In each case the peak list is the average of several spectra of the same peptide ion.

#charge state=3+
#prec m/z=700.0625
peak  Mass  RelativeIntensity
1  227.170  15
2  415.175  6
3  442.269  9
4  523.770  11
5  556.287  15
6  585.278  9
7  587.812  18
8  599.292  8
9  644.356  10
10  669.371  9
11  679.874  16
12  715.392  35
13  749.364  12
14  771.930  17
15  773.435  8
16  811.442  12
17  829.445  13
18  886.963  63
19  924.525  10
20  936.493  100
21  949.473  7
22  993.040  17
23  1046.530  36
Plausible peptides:
1. LLVDDIAALKPTVFC(cam)AVPR: very high
Modifications: carbamidomethylation on C15 | Elemental formula: C96H160N24O26S | Share of listed intensity explained: 97% | Backbone bonds with an ion: 13 of 18
Fragment assignments: 442.269 [y4], 749.364 [y6], 949.473 [y8], 1046.530 [y9], 523.770 [y9^2], 587.812 [y10^2], 644.356 [y11^2], 679.874 [y12^2], 715.392 [y13^2], 771.930 [y14^2], 829.445 [y15^2], 886.963 [y16^2], 936.493 [y17^2], 993.040 [y18^2], 227.170 [b2], 556.287 [b5], 669.371 [b6], 811.442 [b8], 924.525 [b9], 585.278 [y5-NH3], 415.175 [int. DDIA]

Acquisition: Species sampled: Zea mays. Dissociation method: CID.